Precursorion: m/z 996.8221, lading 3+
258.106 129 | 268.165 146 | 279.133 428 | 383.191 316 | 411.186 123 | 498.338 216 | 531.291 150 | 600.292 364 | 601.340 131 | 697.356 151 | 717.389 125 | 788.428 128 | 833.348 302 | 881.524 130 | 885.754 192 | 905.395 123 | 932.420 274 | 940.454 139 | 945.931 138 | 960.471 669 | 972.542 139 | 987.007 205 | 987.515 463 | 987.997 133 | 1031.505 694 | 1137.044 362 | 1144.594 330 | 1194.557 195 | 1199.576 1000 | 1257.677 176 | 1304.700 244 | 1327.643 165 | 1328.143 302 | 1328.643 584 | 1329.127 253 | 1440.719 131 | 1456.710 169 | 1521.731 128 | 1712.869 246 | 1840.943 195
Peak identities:
  268.17 internal-PAV
  383.19 internal-PAVD
  600.29 y10²⁺
  833.35 y6
  885.75 y24³⁺
  932.42 y7
  1137.04 y20²⁺
  1194.56 y21²⁺
  1199.58 y10
  1327.64 y11
  1328.14 y24²⁺
  1328.64 y24²⁺+i
  1440.72 y12
Hits:
- GIYPAVDPLDSTSTMLQPAVVGDEH[Carbamidomethyl]YR | doubtful, 25%
- GIYPAVDPLDSTSTMLQPAVVGDE[Carbamidomethyl]HYR | doubtful, 5%
- GIYPAVDPLDSTSTMLQPAVVGD[Carbamidomethyl]EHYR | doubtful, 5%
Observed mass: 2987.444 Da

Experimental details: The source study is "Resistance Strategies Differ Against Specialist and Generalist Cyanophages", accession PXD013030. Sample conditions: organism: Synechococcus; treatment: cyanophage infection. Digestion was done with trypsin. Fragment spectra were generated by HCD and measured on Q Exactive.